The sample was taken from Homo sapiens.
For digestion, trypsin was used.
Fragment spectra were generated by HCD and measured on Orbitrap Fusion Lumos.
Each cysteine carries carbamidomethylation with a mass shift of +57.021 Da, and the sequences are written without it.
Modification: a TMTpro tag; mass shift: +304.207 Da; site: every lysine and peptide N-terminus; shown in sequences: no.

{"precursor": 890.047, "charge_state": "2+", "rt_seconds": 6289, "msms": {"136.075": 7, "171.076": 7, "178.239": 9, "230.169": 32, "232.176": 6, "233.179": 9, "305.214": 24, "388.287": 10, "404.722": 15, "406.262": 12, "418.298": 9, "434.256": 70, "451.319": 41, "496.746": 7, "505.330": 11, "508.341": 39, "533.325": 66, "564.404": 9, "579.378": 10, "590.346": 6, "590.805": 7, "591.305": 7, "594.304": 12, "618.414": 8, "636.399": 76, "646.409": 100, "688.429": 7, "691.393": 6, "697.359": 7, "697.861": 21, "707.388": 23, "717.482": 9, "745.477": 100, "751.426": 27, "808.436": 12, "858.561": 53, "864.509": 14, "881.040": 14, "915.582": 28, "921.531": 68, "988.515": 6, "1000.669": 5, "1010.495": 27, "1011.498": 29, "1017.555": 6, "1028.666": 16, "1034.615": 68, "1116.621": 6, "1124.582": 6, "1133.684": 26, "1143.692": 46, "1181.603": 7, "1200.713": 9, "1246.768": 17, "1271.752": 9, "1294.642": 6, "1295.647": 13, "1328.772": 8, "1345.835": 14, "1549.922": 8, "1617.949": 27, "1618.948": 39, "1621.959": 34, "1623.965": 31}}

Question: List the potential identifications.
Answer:
* EVLVLGLDGAGK	99%

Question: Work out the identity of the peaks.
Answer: 451.32 y1+; 508.34 y2+; 579.38 y3+; 636.40 y4+; 751.43 y5+; 864.51 y6+; 921.53 y7+; 1034.62 y8+; 1133.68 y9+; 1246.77 y10+; 1345.84 y11+; 434.26 b1+; 533.33 b2+; 646.41 b3+; 745.48 b4+; 858.56 b5+; 915.58 b6+; 1028.67 b7+; 1143.69 b8+; 1200.71 b9+; 1271.75 b10+; 1328.77 b11+; 406.26 a1+; 505.33 a2+; 618.41 a3+; 717.48 a4+; 1000.67 a7+; 881.04 parent-H2O++; 305.21 intact tag

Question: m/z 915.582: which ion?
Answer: m/z 915.582 is due to b6+, that is, the first 6 residues (EVLVLG), charge 1+.

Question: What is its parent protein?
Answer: ADP-ribosylation factor-like protein 10 (ARL10, Q8N8L6), residues 79 to 90.

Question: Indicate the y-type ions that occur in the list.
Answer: y1, y2, y3, y4, y5, y6, y7, y8, y9, y10 and y11.

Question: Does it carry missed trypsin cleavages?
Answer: Count: 0.